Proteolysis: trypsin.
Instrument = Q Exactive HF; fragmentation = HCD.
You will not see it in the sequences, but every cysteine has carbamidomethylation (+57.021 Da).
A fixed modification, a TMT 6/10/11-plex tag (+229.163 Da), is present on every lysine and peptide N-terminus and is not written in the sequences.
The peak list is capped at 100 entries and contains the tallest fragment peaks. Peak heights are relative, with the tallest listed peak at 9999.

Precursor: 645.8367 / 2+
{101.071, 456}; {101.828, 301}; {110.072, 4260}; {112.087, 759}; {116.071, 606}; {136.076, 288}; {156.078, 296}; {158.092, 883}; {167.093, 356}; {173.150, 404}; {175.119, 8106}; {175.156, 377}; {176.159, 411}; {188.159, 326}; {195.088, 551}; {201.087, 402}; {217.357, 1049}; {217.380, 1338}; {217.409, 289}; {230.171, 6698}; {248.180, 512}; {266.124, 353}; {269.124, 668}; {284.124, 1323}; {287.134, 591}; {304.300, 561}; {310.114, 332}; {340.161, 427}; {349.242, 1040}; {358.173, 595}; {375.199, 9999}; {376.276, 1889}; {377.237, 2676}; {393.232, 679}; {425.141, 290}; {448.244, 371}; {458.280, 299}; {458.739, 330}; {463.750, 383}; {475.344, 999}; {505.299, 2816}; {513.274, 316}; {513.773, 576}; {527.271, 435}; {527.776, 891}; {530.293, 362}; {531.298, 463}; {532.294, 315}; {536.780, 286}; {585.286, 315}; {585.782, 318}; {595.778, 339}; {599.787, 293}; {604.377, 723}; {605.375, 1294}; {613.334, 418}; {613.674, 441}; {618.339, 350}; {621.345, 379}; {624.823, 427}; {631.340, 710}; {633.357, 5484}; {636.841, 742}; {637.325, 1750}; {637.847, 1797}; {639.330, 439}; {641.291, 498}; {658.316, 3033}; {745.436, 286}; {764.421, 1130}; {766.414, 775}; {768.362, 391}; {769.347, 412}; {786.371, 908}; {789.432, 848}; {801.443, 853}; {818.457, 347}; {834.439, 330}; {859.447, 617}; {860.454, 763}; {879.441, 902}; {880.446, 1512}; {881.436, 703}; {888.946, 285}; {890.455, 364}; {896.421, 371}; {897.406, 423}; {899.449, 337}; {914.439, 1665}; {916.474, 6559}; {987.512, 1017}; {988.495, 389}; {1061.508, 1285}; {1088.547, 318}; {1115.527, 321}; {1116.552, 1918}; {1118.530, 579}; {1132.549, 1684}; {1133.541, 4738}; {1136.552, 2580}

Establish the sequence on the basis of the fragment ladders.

Precursor m/z = 645.8367, charge = 2+, neutral mass = 1289.659 Da.

In the y series, reading runs from the C-terminus and begins at water plus a proton (19.018):
y1 175.119: +156.101 = R
y3 375.199: +200.080 = a gap, perhaps A + E
y? 658.316: +283.117 = a gap, perhaps P + W
y? 786.371: +128.055 = Q
y? 914.439: +128.068 = Q
MH+ minus the last y ion: 376.23 = F with the terminal +229.16

b series, reading in from the N-terminus, initial value a proton (1.007):
b1 377.237: +376.230 = F with the terminal +229.16
b2 505.299: +128.062 = Q
b3 633.357: +128.058 = Q
b5 801.443: +168.086 = a gap, perhaps A + P
b6 916.474: +115.031 = D
b7 987.512: +71.038 = A
b8 1116.552: +129.040 = E
Difference between MH+ less water and the last b ion: 156.10 = R

From these steps alone: FQQ(168.086 Da)DAER.

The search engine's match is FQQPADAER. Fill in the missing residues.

PA weighs 168.090, for the gap of 168.086.
Total: 1289.657 Da calculated, 1289.659 Da from the precursor.

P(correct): 99%
Fragment ions: 101.071 (Imm-Q), 112.087 (Imm-R-NH3), 158.092 (y_1-NH3), 175.119 (y_1), 201.087 (AE internal), 230.171 (tag ion), 284.124 (PAD internal), 287.134 (y_2-NH3), 349.242 (a_1), 358.173 (y_3-NH3), 375.199 (y_3), 377.237 (b_1), 505.299 (b_2), 633.357 (b_3), 637.325 (precursor-NH3++), 641.291 (y_6-NH3), 658.316 (y_6), 768.362 (y_7-H2O), 769.347 (y_7-NH3), 786.371 (y_7), 801.443 (b_5), 896.421 (y_8-H2O), 897.406 (y_8-NH3), 899.449 (b_6-NH3), 914.439 (y_8), 916.474 (b_6), 987.512 (b_7), 1116.552 (b_8)